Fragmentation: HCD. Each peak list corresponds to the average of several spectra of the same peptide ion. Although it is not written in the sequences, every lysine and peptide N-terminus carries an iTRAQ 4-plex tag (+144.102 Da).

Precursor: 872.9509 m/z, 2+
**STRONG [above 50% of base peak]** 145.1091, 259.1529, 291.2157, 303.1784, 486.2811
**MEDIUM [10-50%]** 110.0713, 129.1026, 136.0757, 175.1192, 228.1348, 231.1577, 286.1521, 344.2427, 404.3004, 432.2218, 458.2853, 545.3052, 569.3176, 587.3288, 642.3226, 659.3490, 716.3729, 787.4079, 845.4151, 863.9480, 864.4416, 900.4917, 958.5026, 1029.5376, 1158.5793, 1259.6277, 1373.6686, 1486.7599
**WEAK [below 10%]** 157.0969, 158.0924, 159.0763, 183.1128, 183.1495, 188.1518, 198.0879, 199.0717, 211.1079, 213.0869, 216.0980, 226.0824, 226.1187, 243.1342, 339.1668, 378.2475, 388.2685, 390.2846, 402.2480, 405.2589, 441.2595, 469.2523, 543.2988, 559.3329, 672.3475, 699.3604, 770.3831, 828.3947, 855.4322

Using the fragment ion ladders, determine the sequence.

Charge 2+ and m/z 872.9509 put the neutral mass of the precursor at 1743.887 Da.

y series | from C-terminus | start H2O + H+ (19.018):
y1 175.1192: +156.1014 = R
y2 303.1784: +128.0592 = Q
y3 432.2218: +129.0434 = E
y4 545.3052: +113.0834 = L/I
y5 659.3490: +114.0438 = N
y6 787.4079: +128.0589 = Q
y7 900.4917: +113.0838 = L/I
y8 1029.5376: +129.0459 = E
y9 1158.5793: +129.0417 = E
y10 1259.6277: +101.0484 = T
y11 1373.6686: +114.0409 = N
y12 1486.7599: +113.0913 = L/I
Between the last y ion and the whole peptide (MH+): 258.13 = N with the terminal +144.10

b series (read from the N-terminus; start 1.007, a proton):
b1 259.1529: +258.1456 = N with the terminal +144.10
b3 486.2811: +227.1282 = a gap that may be A + R, or L/I + N, or Q + V (this step gives no order)
b4 587.3288: +101.0477 = T
b5 716.3729: +129.0441 = E
b6 845.4151: +129.0422 = E
b7 958.5026: +113.0875 = L/I

The matched sequence, NINTEELQNLEQR, has a theoretical mass of 1743.887 Da. The mass differences alone cannot distinguish L from I.

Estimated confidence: 0.99
Peak identities:
- b1+, 259.1529
- whole tag, 145.1091
- b3+, 486.2811
- y2+, 303.1784
- precursor-NH3++, 864.4416
- b6+, 845.4151
- y7+, 900.4917
- y1+, 175.1192
- y5+, 659.3490
- y8+, 1029.5376
- b5+, 716.3729
- b4-H2O+, 569.3176
- y6+, 787.4079
- y11+, 1373.6686
- y10+, 1259.6277
- a2+, 344.2427
- a1+, 231.1577
- precursor-H2O++, 863.9480
- y9+, 1158.5793
- y4+, 545.3052
- y3+, 432.2218
- b4+, 587.3288
- y2-NH3+, 286.1521
- b7+, 958.5026
- y12+, 1486.7599
- a3+, 458.2853
- y5-NH3+, 642.3226
- internal IN, 228.1348
- y1-NH3+, 158.0924
- b3-NH3+, 469.2523
- b6-NH3+, 828.3947
- a4+, 559.3329
- internal NT, 216.0980
- internal EL, 243.1342
- y6-NH3+, 770.3831
- internal NT-H2O, 198.0879